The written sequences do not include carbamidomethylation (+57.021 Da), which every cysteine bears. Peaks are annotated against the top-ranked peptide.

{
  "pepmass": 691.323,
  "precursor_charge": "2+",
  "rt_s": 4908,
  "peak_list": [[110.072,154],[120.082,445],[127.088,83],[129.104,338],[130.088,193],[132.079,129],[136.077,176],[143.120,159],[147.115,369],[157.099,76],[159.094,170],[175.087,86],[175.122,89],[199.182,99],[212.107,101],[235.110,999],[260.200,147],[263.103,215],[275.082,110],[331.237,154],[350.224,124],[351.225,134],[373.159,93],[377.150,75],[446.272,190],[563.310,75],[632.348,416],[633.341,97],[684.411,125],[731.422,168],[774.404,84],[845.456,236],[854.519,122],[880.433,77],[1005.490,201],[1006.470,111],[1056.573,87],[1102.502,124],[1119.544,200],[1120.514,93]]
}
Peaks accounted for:
  120.082 Imm-F
  129.104 y1-H2O
  130.088 y1-NH3
  147.115 y1
  159.094 Imm-W
  235.110 a2
  260.200 y2
  263.103 b2
  275.082 int(NC)
  331.237 y3
  377.150 b3
  446.272 y4
  632.348 y5
  731.422 y6
  845.456 y7
  1005.490 y8
  1102.502 y9-NH3
  1119.544 y9
First choice: DFNCNVWDALK
Confidence: 99%
Other contenders: none
PTMs: only the fixed ones
Calculated mass: 1380.6132 Da
Matched intensity: 67%
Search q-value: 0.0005
Protein match: Guanine nucleotide-binding protein G(I)/G(S)/G(T) subunit beta-1 (GNB1, P62873)
Residues: 291-301
Measured neutral mass: 1380.631 Da
Stretches of unproven order: D1-F2

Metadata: The sample material stems from Homo sapiens. Urea lysis, FASP trypsin digestion; nanoLC (EASY nLC 1200, 30 cm C18, 150 min gradient) on Q Exactive HF-X, data-dependent acquisition, HCD top 60. Cleavage enzyme: trypsin. Peptide fragmentation: HCD.